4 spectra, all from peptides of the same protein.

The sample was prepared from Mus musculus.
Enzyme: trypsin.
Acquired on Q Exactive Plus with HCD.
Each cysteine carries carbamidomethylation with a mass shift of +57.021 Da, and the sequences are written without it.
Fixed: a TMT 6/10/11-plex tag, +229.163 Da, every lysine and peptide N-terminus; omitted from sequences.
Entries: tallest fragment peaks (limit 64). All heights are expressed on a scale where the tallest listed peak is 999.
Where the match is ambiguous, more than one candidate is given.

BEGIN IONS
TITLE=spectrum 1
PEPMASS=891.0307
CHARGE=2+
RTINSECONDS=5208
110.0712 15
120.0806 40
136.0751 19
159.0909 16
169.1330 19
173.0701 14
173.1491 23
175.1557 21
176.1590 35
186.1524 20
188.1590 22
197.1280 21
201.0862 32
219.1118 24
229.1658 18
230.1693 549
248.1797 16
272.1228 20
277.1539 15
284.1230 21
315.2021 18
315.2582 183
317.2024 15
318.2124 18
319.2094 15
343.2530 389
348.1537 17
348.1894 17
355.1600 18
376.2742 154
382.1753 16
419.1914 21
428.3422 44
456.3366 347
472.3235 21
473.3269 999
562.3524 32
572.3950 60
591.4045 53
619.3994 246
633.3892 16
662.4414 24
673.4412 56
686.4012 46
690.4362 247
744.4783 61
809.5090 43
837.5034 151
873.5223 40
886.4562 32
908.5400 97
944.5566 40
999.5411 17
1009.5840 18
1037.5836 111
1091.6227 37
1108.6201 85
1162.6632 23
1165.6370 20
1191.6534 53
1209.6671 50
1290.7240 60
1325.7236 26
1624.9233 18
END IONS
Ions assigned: 376.2742 is y_1 +K, 473.3269 is y_2 +P, 572.3950 is y_3 +V, 673.4412 is y_4 +T, 744.4783 is y_5 +A, 873.5223 is y_6 +E, 944.5566 is y_7 +A, 1091.6227 is y_8 +F, 1162.6632 is y_9 +A, 1325.7236 is y_10 +Y, 343.2530 is b_1 +L, 456.3366 is b_2 +L, 619.3994 is b_3 +Y, 690.4362 is b_4 +A, 837.5034 is b_5 +F, 908.5400 is b_6 +A, 1037.5836 is b_7 +E, 1108.6201 is b_8 +A, 1209.6671 is b_9 +T, 1191.6534 is b_9-H2O, 1290.7240 is b_10-H2O, 315.2582 is a_1, 428.3422 is a_2, 591.4045 is a_3, 662.4414 is a_4, 809.5090 is a_5, 1009.5840 is a_7, 169.1330 is int VP-CO, 197.1280 is int VP, 201.0862 is int AE, 219.1118 is int AF, 272.1228 is int AEA, 277.1539 is int LY, 348.1537 is int FAE, 348.1894 is int LYA, 382.1753 is int YAF, 419.1914 is int AFAE, 120.0806 is imm F, 136.0751 is imm Y, 230.1693 is whole tag
Proposed sequence: LLYAFAEATVPK [firm, 99%]

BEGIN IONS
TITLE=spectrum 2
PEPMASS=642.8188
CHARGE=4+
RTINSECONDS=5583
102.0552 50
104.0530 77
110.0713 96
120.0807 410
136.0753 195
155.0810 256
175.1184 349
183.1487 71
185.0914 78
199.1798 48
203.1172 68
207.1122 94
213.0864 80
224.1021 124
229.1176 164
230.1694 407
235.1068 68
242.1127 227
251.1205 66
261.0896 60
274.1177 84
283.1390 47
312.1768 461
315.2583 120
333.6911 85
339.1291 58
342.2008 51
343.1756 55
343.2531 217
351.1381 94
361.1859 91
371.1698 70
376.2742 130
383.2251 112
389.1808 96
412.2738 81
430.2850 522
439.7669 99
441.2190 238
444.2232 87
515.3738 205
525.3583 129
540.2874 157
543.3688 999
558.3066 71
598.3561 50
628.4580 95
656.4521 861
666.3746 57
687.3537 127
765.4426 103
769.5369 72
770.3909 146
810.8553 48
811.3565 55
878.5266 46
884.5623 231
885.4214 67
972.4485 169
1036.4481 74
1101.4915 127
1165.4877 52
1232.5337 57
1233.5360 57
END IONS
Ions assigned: 175.1184 is y_1 +R, 312.1768 is y_2 +H, 441.2190 is y_3 +E, 540.2874 is y_4 +V, 687.3537 is y_5 +F, 1036.4481 is y_8 +SDM[Oxidation], 1165.4877 is y_9 +E, 343.2531 is b_1 +I, 430.2850 is b_2 +S, 543.3688 is b_3 +L, 656.4521 is b_4 +L, 769.5369 is b_5 +L, 884.5623 is b_6 +D, 770.3909 is y_6-CH4SO, 885.4214 is y_7-CH4SO, 972.4485 is y_8-CH4SO, 1101.4915 is y_9-CH4SO, 1232.5337 is y_10-CH4SO, 412.2738 is b_2-H2O, 525.3583 is b_3-H2O, 315.2583 is a_1, 515.3738 is a_3, 628.4580 is a_4, 155.0810 is int PG, 185.0914 is int DP-CO, 207.1122 is int SF-CO, 213.0864 is int DP, 224.1021 is int PGS-H2O, 229.1176 is int LD, 235.1068 is int SF, 242.1127 is int PGS, 261.0896 is int ME, 342.2008 is int LLD, 389.1808 is int PGSF, 102.0552 is imm E, 104.0530 is imm M, 110.0713 is imm H, 120.0807 is imm F, 230.1694 is whole tag, 1233.5360 is y_10-CH4SO iso1
Proposed sequence: ISLLLDPGSFMESDM[Oxidation]FVEHR [firm, 99%]

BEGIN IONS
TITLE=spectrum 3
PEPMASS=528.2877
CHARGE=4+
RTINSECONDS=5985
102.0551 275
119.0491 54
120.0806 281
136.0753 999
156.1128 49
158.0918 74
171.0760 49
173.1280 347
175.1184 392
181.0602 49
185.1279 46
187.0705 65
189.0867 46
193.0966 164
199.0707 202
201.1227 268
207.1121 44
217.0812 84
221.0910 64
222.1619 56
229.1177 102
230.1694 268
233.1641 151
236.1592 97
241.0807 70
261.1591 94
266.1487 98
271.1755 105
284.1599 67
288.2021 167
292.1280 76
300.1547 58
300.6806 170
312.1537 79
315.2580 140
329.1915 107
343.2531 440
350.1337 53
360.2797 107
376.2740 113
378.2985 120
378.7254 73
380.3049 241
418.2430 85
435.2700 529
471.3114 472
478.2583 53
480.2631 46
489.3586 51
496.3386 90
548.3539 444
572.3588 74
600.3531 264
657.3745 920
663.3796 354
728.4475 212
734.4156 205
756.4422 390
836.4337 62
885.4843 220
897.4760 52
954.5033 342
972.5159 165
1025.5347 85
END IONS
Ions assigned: 175.1184 is y_1 +R, 288.2021 is y_2 +L, 435.2700 is y_3 +F, 548.3539 is y_4 +I, 663.3796 is y_5 +D, 734.4156 is y_6 +A, 897.4760 is y_7 +Y, 954.5033 is y_8 +G, 1025.5347 is y_9 +A, 343.2531 is b_1 +I, 471.3114 is b_2 +Q, 600.3531 is b_3 +E, 657.3745 is b_4 +G, 756.4422 is b_5 +V, 885.4843 is b_6 +E, 972.5159 is b_7 +S, 158.0918 is y_1-NH3, 271.1755 is y_2-NH3, 418.2430 is y_3-NH3, 315.2580 is a_1, 572.3588 is a_3, 728.4475 is a_5, 173.1280 is int SL-CO, 185.1279 is int LA, 187.0705 is int EG, 189.0867 is int ES-CO, 193.0966 is int GY-CO, 199.0707 is int ES-H2O, 201.1227 is int SL, 217.0812 is int ES, 221.0910 is int GY, 229.1177 is int VE, 233.1641 is int IF-CO, 261.1591 is int IF, 292.1280 is int AGY, 300.1547 is int ADI, 350.1337 is int YAD, 102.0551 is imm E, 120.0806 is imm F, 136.0753 is imm Y, 230.1694 is whole tag
Proposed sequence: IQEGVESLAGYADIFLR [firm, 99%]

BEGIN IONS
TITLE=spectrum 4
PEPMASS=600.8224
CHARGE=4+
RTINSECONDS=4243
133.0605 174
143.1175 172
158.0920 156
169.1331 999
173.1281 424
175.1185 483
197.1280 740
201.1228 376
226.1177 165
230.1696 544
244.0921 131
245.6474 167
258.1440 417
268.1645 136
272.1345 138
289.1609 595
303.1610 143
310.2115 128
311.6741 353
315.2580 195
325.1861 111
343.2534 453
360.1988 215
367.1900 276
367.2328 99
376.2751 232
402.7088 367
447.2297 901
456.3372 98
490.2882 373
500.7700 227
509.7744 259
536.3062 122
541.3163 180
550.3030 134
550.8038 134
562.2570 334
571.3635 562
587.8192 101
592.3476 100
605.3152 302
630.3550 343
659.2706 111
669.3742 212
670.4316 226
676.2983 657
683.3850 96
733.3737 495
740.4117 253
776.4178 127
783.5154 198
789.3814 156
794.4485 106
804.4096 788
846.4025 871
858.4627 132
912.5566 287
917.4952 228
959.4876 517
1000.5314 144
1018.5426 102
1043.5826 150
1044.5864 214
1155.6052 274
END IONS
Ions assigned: 175.1185 is y_1 +R, 360.1988 is y_4 +GGA, 447.2297 is y_5 +S, 562.2570 is y_6 +D, 676.2983 is y_7 +N, 789.3814 is y_8 +L, 846.4025 is y_9 +G, 959.4876 is y_10 +I, 1155.6052 is y_12 +PV, 343.2534 is b_1 +I, 490.2882 is b_2 +M[Oxidation], 605.3152 is b_3 +D, 733.3737 is b_4 +Q, 804.4096 is b_5 +A, 917.4952 is b_6 +I, 1018.5426 is b_7 +T, 158.0920 is y_1-NH3, 659.2706 is y_7-NH3, 541.3163 is b_3-CH4SO, 669.3742 is b_4-CH4SO, 740.4117 is b_5-CH4SO, 1000.5314 is b_7-H2O, 315.2580 is a_1, 776.4178 is a_5, 169.1331 is int PV-CO, 173.1281 is int TV-CO, 197.1280 is int PV, 201.1228 is int TV, 226.1177 is int GAP, 244.0921 is int DQ, 258.1440 is int TVG, 268.1645 is int APV, 310.2115 is int PVI, 325.1861 is int VGAP, 367.2328 is int PVIG, 230.1696 is whole tag
Proposed sequence: IM[Oxidation]DQAITVGAPVIGLNDSGGAR [firm, 99%]

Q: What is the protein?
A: Propionyl-CoA carboxylase beta chain, mitochondrial (Pccb, Q99MN9).

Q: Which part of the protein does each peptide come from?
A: ISLLLDPGSFMESDMFVEHR (72-91), IMDQAITVGAPVIGLNDSGGAR (146-167), IQEGVESLAGYADIFLR (168-184), LLYAFAEATVPK (417-428).

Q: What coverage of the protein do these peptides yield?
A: 71 of 541 residues, which is 13%.